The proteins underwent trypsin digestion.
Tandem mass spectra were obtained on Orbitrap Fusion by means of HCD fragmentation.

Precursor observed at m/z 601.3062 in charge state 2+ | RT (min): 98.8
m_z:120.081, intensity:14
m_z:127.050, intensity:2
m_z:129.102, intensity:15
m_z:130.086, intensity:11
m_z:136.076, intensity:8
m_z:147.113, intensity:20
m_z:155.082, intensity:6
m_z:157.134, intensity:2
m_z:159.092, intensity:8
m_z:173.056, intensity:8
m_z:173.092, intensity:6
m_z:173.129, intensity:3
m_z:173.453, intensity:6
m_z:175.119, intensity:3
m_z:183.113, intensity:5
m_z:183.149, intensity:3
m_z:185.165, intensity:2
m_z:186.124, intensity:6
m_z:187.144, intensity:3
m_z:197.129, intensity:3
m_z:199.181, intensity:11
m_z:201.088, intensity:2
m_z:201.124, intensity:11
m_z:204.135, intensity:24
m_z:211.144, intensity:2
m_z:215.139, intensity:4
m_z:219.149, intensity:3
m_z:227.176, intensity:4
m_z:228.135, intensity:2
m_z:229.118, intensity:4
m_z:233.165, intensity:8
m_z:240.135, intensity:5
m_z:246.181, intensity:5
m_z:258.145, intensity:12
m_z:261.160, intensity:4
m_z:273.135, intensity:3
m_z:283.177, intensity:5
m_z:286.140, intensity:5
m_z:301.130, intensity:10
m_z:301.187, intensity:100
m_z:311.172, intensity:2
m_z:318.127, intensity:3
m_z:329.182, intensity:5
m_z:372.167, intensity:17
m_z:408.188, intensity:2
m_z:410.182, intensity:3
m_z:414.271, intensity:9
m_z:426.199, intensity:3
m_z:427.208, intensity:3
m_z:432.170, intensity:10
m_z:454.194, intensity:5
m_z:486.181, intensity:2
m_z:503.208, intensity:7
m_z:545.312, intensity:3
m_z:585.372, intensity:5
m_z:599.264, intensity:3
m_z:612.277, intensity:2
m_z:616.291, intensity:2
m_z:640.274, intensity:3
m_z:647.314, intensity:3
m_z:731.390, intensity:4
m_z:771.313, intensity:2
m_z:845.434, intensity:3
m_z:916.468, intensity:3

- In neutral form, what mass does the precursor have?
  Computed: 1200.598 Da. Method: (m/z − 1.00728) × 2.

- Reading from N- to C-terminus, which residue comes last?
  Lysine, K.

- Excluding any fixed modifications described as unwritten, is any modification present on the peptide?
  The answer is yes: deamidation on N2.

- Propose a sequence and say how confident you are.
  GN[+0.9840]LANWMIPGK
Estimated confidence: high, 98%

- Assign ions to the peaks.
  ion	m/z
y1-H2O	129.102
y1-NH3	130.086
y1	147.113
int. PG	155.082
imm. W	159.092
b2	173.056
int. IP-CO	183.149
y2-H2O	186.124
int. N[+0.9840]L-CO	201.124
y2	204.135
int. IP	211.144
int. N[+0.9840]L	229.118
a3	258.145
int. NW-CO	273.135
y3-H2O	283.177
b3	286.140
int. NW	301.130
y3	301.187
int. WM	318.127
int. ANW	372.167
y4	414.271
int. NWM	432.170
b5-NH3	454.194
int. ANWM	503.208
y5	545.312
b6-NH3	640.274
y6	731.390
b7-NH3	771.313
y7	845.434
y8	916.468

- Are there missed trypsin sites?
  None present.

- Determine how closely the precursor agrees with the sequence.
  Since the calculated m/z is 601.3053, the error works out to +1.4 ppm.